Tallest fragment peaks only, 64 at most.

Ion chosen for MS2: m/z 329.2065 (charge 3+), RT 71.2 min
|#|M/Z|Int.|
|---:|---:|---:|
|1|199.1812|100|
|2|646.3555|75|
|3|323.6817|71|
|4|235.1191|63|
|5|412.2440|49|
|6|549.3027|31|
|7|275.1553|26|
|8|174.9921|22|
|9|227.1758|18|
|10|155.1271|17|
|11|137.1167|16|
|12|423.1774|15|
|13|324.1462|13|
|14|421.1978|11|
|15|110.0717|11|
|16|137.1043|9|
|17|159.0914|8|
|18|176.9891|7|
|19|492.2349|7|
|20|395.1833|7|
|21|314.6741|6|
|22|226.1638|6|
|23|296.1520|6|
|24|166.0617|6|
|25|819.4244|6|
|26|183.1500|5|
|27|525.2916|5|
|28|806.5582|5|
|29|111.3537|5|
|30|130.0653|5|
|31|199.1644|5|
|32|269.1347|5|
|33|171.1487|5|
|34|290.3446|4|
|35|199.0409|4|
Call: LLLPHWAK(+8.01) (high, 99%)
Calculated monoisotopic mass: 984.6000 Da
Matched intensity: 82%
Bonds covered: 6 of 7
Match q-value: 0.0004
Protein: Lysosomal acid glucosylceramidase (GBA1, P04062)
Position in protein: 325-332
Precursor neutral mass: 984.598 Da
Order taken from the database: none
Matched peaks:
110.0717 imm H
137.1167 y1-18
155.1271 y1
159.0914 imm W
199.1812 a2
226.1638 y2
227.1758 b2
235.1191 internal PH
275.1553 y4(2+)
296.1520 internal HW-28
323.6817 y5(2+)
324.1462 internal HW
395.1833 internal HWA
412.2440 y3
421.1978 internal PHW
492.2349 internal PHWA
549.3027 y4
646.3555 y5

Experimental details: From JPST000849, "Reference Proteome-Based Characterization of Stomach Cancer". Sampled organism(s): Homo sapiens. Experimental condition: strain: SNU-1; material: cells; health: stomach cancer; fraction: fraction 7. The digesting enzyme was trypsin. Precursors were fragmented using HCD; instrument: Q Exactive.